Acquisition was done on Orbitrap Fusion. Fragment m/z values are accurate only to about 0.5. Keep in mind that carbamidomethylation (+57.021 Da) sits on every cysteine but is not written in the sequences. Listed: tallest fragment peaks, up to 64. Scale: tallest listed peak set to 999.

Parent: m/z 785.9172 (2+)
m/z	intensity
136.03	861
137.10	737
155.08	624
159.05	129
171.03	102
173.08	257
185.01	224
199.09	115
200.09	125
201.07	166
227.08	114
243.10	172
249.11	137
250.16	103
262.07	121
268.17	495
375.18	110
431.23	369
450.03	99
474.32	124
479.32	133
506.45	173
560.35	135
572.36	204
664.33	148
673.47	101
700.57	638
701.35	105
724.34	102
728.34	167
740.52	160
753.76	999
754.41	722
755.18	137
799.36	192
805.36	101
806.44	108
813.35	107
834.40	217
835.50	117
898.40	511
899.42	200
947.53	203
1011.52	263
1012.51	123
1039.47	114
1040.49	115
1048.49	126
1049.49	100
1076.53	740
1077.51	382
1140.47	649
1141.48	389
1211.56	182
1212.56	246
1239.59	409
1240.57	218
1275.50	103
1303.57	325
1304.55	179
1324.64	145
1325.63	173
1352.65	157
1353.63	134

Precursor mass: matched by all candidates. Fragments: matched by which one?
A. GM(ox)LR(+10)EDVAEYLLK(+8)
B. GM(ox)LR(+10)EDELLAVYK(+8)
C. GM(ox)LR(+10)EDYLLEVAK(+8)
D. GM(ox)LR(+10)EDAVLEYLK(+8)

D
A count of matched b and y ions gives 8 for A, 3 for B, 4 for C and 14 for D.

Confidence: very strong, 99%
Interpreted peaks:
* 136.03 = Imm-Y
* 155.08 = y(1)
* 268.17 = y(2)
* 431.23 = y(3)
* 506.45 = b(9)^2+
* 560.35 = y(4)
* 673.47 = y(5)
* 728.34 = b(6)
* 799.36 = b(7)
* 898.40 = b(8)
* 899.42 = b(8) iso1
* 1011.52 = b(9)
* 1012.51 = b(9) iso1
* 1140.47 = b(10)
* 1141.48 = b(10) iso1
* 1303.57 = b(11)
* 1304.55 = b(11) iso1